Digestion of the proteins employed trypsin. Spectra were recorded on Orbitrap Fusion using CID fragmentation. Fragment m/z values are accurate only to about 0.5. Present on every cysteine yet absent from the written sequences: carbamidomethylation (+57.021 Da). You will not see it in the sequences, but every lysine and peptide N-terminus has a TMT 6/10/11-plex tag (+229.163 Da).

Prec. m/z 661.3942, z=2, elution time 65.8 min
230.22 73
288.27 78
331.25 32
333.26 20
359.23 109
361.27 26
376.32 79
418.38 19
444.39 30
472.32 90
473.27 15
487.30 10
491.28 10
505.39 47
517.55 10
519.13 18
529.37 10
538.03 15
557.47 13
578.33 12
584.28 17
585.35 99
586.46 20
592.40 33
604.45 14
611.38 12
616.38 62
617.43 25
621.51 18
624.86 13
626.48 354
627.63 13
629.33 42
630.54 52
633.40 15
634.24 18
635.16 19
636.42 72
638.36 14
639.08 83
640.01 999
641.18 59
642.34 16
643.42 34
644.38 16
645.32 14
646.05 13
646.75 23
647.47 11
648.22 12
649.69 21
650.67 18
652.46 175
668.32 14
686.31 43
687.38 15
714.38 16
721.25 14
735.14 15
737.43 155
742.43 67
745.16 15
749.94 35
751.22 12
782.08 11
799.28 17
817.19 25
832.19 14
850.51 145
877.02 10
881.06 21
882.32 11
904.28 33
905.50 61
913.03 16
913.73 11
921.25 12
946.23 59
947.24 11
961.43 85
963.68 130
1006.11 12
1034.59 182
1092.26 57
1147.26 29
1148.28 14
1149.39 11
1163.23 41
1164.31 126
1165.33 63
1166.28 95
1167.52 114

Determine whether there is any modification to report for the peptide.
None to report.

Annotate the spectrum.
  376.32 y_1
  505.39 y_2
  636.42 y_3
  737.43 y_4
  850.51 y_5
  963.68 y_6
  359.23 b_1
  472.32 b_2
  585.35 b_3
  686.31 b_4
  331.25 a_1
  444.39 a_2
  652.46 prec-H2O++
  473.27 b_2 M+1
  586.46 b_3 M+1
  687.38 b_4 M+1

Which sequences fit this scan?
{"EILTMEK": "secure"}

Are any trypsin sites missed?
No, none.

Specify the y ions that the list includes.
y1, y2, y3, y4, y5 and y6.

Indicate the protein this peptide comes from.
Kinetochore protein Spc24 (SPC24, Q8NBT2), residues 54 to 60.

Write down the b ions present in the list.
b1, b2, b3 and b4.